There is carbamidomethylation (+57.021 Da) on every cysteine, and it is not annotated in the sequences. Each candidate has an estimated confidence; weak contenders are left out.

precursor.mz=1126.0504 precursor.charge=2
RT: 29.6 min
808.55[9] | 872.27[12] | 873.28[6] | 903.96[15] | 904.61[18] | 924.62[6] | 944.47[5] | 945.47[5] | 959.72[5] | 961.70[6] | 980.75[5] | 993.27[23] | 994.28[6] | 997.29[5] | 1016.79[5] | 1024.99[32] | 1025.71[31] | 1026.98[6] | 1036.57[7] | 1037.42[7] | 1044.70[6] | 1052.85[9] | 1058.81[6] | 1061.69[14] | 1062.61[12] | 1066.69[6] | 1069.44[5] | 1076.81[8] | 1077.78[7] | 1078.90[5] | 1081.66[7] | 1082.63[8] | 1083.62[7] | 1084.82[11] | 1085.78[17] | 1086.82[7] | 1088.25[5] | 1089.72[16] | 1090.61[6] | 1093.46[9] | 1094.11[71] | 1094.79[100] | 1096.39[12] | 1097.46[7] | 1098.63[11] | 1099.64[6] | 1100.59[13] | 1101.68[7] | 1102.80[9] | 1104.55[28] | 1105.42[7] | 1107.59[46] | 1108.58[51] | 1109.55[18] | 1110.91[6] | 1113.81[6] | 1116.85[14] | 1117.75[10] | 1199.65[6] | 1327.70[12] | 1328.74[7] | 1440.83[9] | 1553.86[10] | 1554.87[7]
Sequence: SDNQPGVLIQVYEGERAM(ox)TK (fairly high, 90%)
Mods: oxidation on M18 | Calculated mass: 2250.0950 Da | Precursor mass error: -3.9 ppm | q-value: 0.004 | Observed mass: 2250.086 Da | Peptide ends: one end was not made by the enzyme | Order not shown by the fragments: S1-D2, N3-Q4, P5-V7, Y12-E13, G14-K20
Fragment assignments:
* 808.55 = y7
* 1100.59 = y9
* 1199.65 = y10
* 1327.70 = y11
* 1440.83 = y12
* 1553.86 = y13
* 903.96 = y16++
* 1024.99 = y18++
* 924.62 = b9
* 1082.63 = y19++ or y9-H2O
* 1101.68 = y9 iso1
* 1328.74 = y11 iso1
* 1554.87 = y13 iso1

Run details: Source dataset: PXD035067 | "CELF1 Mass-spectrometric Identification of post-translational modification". Species: Homo sapiens. The sample: strain: MCF-10A; material: cells, GFP-CELF1 immunoprecipitate gel band; genotype: overexpression of GFP-tagged wild-type CELF1; extract: trypsin digest. Protein cleavage by trypsin. Peptides were fragmented with CID and the spectra were recorded on Orbitrap Fusion Lumos. The fragment scans are low resolution (about ±0.5 m/z).